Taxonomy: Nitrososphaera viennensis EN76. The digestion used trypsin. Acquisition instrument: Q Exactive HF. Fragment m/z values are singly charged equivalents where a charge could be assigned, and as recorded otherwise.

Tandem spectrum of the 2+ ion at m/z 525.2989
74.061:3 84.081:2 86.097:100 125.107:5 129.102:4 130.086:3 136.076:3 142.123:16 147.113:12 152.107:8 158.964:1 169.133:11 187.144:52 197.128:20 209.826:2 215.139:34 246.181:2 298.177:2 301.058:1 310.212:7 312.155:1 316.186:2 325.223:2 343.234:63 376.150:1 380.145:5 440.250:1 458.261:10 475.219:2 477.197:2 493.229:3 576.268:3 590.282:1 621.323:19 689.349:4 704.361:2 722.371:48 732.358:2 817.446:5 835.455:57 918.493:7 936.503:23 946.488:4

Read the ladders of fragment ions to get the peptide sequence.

At charge 2+, a precursor m/z of 525.2989 gives a neutral mass of 1048.583 Da.

y ladder as read from the C-terminus, with water plus a proton (19.018) as the base:
y1 147.113: +128.095 = K
y2 246.181: +99.068 = V
y3 343.234: +97.053 = P
y4 458.261: +115.027 = D
y5 621.323: +163.062 = Y
y6 722.371: +101.048 = T
y7 835.455: +113.084 = L/I
y8 936.503: +101.048 = T
What is left from the last y ion to MH+: 113.09 = L/I

Spectrum assigned to LTLTYDPVK (calc. 1048.580 Da). The mass differences alone cannot distinguish L from I.

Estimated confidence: very strong, 99%
Peak assignments:
- 147.113: y1
- 246.181: y2
- 343.234: y3
- 458.261: y4
- 621.323: y5
- 722.371: y6
- 835.455: y7
- 936.503: y8
- 215.139: b2
- 129.102: y1-H2O
- 130.086: y1-NH3
- 325.223: y3-H2O
- 440.250: y4-H2O
- 704.361: y6-H2O
- 817.446: y7-H2O
- 918.493: y8-H2O
- 197.128: b2-H2O
- 310.212: b3-H2O
- 689.349: b6-H2O
- 187.144: a2
- 298.177: internal TLT-H2O
- 312.155: internal DPV
- 316.186: internal TLT
- 376.150: internal YDP
- 380.145: internal TYD
- 475.219: internal YDPV
- 477.197: internal TYDP
- 493.229: internal LTYD
- 74.061: imm. T
- 84.081: imm. K-NH3
- 86.097: imm. L/I
- 136.076: imm. Y